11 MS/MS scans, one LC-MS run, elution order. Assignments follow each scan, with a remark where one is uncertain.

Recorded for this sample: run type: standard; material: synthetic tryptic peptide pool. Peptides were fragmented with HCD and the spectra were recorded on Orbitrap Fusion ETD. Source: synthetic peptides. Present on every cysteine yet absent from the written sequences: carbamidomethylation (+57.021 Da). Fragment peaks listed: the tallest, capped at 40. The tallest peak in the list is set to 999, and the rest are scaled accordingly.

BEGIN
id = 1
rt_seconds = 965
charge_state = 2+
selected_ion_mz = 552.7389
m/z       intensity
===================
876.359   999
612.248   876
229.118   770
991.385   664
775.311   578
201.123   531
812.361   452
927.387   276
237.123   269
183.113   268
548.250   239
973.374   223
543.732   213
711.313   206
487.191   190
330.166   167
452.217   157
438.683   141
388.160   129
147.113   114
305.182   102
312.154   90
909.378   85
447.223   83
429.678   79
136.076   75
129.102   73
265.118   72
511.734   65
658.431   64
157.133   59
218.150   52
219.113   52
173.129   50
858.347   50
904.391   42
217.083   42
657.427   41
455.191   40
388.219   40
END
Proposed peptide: LDTYCM[+15.9949]SAK
How sure: 99%
Calculated monoisotopic mass: 1103.4627 Da
Peak annotations: y1-18 129.102, Imm-Y 136.076, y1 147.113, a2 201.123, internal-DT 217.083, y2 218.150, b2 229.118, internal-TY-28 237.123, internal-TY 265.118, y3 305.182, b3-18 312.154, b3 330.166, y6^2 388.160, y4-64 388.219, y7-18^2 429.678, y7^2 438.683, y4 452.217, y8-18^2 487.191, precursor-18^2 543.732, y5-64 548.250, y5 612.248, y6-64 711.313, y6 775.311, y7-64 812.361, y7-18 858.347, y7 876.359, y8-64 927.387, y8-18 973.374, y8 991.385

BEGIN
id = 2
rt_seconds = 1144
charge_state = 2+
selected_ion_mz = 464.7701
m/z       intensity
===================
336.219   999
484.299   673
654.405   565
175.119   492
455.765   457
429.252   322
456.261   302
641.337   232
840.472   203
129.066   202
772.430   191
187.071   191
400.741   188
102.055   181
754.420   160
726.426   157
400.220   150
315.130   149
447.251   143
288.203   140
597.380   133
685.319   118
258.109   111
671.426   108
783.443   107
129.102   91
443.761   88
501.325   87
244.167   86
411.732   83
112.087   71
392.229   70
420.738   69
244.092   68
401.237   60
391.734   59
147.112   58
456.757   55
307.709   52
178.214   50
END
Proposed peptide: AGEGLGRLR
How sure: 98%
Calculated monoisotopic mass: 927.5250 Da
Peak annotations: Imm-E 102.055, Imm-R-17 112.087, b2 129.066, y1 175.119, internal-GE 187.071, internal-GEG 244.092, b3 258.109, y2 288.203, y5^2 307.709, b4 315.130, y6^2 336.219, y7-18^2 391.734, y7-17^2 392.229, y7^2 400.741, y7^2 iso1 401.237, y8-17^2 420.738, y8^2 429.252, precursor-18^2 455.765, precursor-17^2 456.261, precursor-17^2 iso1 456.757, y4-17 484.299, y4 501.325, y5-17 597.380, b7 641.337, y6-17 654.405, y6 671.426, a8 726.426, b8 754.420, y7-17 783.443, y8-17 840.472

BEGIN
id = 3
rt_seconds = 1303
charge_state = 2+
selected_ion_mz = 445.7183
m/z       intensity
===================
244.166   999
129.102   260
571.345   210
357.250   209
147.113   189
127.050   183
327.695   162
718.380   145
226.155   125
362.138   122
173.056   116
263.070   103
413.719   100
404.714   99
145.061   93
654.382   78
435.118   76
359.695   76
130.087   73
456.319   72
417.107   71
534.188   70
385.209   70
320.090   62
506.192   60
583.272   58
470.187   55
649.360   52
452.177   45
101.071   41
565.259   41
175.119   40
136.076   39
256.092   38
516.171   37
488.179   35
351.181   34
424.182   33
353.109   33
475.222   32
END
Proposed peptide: not identified

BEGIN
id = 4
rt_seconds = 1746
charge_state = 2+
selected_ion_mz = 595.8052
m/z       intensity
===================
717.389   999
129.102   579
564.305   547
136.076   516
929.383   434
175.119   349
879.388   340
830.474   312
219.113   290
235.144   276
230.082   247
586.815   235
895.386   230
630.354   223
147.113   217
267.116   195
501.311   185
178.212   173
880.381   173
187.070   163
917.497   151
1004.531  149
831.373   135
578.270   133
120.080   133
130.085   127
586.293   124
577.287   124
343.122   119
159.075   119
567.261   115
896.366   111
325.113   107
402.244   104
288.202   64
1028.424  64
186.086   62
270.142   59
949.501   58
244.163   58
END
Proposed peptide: ADSSLSEVNLR
How sure: 99%
Calculated monoisotopic mass: 1189.5939 Da
Peak annotations: a2 159.075, y1 175.119, b2 187.070, y2 288.202, b4-18 343.122, y3 402.244, y4 501.311, y5 630.354, y6 717.389, y7 830.474, y8 917.497, y9 1004.531

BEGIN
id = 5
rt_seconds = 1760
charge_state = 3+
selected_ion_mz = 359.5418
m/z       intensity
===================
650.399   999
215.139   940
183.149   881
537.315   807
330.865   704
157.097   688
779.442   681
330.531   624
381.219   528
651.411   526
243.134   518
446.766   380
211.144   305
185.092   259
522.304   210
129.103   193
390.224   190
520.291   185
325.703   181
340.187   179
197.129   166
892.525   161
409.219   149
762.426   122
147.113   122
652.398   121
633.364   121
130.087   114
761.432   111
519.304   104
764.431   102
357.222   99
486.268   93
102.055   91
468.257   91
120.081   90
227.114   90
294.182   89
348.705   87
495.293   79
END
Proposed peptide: SPLEISRFK
How sure: 99%
Calculated monoisotopic mass: 1075.6026 Da
Peak annotations: Imm-E 102.055, Imm-F 120.081, y1-18 129.103, y1-17 130.087, y1 147.113, a2 157.097, internal-PL-28 183.149, b2 185.092, internal-PL 211.144, internal-LE-28 215.139, internal-LE 243.134, y2 294.182, y5^2 325.703, y8^3 330.531, y8^3 iso1 330.865, internal-PLE 340.187, internal-ISR 357.222, y6-18^2 381.219, y6^2 390.224, y7^2 446.766, internal-EISR 486.268, y8^2 495.293, y4-18 519.304, y4-17 520.291, y4 537.315, y5 650.399, y5 iso1 651.411, y6-18 761.432, y6 779.442, y7 892.525

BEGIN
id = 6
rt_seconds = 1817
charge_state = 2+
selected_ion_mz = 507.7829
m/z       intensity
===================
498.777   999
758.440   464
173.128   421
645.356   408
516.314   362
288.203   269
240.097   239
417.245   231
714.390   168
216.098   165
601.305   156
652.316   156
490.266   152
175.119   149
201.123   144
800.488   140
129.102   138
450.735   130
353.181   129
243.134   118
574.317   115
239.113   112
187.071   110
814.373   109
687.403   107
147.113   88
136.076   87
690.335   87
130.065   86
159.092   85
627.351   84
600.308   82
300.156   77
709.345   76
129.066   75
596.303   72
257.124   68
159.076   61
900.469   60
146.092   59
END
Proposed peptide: QQLEVELR
How sure: 99%
Calculated monoisotopic mass: 1013.5506 Da
Peak annotations: y1 175.119, b2-18 239.113, b2-17 240.097, internal-LE 243.134, b2 257.124, y2 288.203, b3-17 353.181, y3 417.245, precursor-18^2 498.777, y4 516.314, y5-18 627.351, y5 645.356, b6-18 709.345, y6 758.440

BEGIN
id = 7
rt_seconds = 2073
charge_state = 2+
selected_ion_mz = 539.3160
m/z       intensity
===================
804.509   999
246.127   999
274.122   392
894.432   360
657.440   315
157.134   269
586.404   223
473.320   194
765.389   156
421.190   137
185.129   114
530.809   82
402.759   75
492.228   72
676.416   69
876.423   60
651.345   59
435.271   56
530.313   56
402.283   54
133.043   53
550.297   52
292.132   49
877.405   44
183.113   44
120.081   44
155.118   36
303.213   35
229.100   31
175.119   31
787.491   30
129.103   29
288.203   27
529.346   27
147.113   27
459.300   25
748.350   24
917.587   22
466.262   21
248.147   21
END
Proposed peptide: CIFALAVRK
How sure: 99%
Calculated monoisotopic mass: 1076.6165 Da
Peak annotations: Imm-F 120.081, y1-18 129.103, a1 133.043, y1 147.113, internal-AL-28 157.134, internal-AL 185.129, a2 246.127, b2 274.122, y2 303.213, y3 402.283, y7^2 402.759, b3 421.190, y8^2 459.300, b8^2 466.262, y4 473.320, b4 492.228, precursor-18^2 530.313, y5 586.404, y6 657.440, y7 804.509, y8 917.587

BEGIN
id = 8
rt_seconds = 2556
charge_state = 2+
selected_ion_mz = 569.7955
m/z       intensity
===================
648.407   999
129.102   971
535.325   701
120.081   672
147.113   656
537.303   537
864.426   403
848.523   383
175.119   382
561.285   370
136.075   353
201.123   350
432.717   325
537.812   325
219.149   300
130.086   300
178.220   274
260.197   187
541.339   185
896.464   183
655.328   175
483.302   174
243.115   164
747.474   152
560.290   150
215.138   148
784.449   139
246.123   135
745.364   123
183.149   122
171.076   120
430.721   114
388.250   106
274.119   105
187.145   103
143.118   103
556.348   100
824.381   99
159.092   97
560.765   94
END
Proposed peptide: unidentified

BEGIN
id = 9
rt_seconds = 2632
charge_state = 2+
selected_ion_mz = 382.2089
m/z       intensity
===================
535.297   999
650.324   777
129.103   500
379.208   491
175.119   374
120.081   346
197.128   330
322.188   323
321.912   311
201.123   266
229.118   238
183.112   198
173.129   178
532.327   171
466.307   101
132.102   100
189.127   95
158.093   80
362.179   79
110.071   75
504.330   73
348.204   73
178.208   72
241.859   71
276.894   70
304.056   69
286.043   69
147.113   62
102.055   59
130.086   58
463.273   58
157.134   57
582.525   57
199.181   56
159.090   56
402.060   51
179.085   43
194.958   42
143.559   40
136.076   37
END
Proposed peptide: LDGVFGR
How sure: 75%
Peak annotations: Imm-F 120.081, y1-17 158.093, y1 175.119, a2 201.123, b2 229.118, y3-17 362.179, y3 379.208, y5 535.297, y6 650.324

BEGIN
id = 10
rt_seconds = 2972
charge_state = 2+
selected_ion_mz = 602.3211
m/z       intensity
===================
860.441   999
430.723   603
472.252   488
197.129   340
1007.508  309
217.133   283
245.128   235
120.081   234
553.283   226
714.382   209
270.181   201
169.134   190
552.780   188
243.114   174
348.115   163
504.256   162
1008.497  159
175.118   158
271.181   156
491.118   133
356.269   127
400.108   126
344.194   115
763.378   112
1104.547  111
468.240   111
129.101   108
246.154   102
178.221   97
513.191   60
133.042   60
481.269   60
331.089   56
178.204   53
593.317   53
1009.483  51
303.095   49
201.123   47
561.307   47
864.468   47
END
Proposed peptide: no peptide assigned

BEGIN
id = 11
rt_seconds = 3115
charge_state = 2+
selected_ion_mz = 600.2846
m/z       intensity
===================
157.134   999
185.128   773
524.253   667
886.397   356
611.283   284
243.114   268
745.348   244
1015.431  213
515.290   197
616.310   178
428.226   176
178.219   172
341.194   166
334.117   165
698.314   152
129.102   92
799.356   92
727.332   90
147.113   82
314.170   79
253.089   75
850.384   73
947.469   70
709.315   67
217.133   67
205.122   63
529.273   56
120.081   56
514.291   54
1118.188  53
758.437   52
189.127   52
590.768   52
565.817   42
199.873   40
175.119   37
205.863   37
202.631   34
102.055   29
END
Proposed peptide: no peptide assigned